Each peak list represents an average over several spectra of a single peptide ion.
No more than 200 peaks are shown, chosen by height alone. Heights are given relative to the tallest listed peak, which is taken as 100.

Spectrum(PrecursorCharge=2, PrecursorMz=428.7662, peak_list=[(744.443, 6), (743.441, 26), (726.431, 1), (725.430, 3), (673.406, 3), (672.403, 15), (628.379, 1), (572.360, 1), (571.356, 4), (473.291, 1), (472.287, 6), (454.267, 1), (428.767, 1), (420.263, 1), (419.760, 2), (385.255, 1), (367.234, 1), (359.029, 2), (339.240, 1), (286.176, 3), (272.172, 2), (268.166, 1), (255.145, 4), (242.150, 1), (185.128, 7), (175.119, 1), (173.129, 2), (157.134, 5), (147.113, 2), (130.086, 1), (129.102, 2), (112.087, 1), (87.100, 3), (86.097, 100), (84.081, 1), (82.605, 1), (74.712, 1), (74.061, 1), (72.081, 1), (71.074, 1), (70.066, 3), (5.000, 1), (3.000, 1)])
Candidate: IALSSLPR, near certain
Molecular formula: C38H69N11O11; Intensity explained: 86%; Bonds covered: 4 of 7; Protein's organism: Escherichia coli; Residues the ladder does not order: L3-L6
Labelled peaks: 86.097 [immonium L/I]; 743.441 [y_7+]; 672.403 [y_6+]; 185.128 [b_2+]; 744.443 [y_7+ 13C]; 157.134 [a_2+]; 255.145 [y_2-NH3+]; 725.430 [y_7-H2O+]; 673.406 [y_6+ 13C]; 70.066 [immonium P]; 87.100 [immonium L/I 13C]; 272.172 [y_2+]; 419.760 [prec-H2O++]; 175.119 [y_1+]; 428.767 [prec++]; 726.431 [y_7-H2O+ 13C]; 420.263 [prec-H2O++ 13C]; 454.267 [b_5-H2O+]; 112.087 [immonium R-NH3]; 367.234 [b_4-H2O+]

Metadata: The material is from Escherichia coli. Peptides were fragmented with HCD.